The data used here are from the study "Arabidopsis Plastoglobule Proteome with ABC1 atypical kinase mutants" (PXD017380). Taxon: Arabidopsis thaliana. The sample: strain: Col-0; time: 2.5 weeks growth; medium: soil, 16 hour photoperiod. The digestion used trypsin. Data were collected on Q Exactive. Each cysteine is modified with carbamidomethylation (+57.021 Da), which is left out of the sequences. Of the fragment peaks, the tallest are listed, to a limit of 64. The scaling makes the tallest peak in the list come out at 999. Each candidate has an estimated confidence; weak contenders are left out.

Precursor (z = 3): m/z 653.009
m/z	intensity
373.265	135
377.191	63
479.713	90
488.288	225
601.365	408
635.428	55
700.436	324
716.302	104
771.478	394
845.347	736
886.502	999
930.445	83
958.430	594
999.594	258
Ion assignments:
488.288	y4+
601.365	y5+ +L
700.436	y6+ +V
771.478	y7+ +A
886.502	y8+ +D
999.594	y9+ +I
716.302	b7+
845.347	b8+ +E
958.430	b9+ +L
479.713	b9++
Top candidate: GHYTEGAELIDAVLDVVR
P(correct): 0.90
Modified residues: none
Formula: C86H137N23O29
Intensity explained: 92%
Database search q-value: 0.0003
Precursor neutral mass: 1956.005 Da
Residues the ladder does not order: G1-A7, D15-R18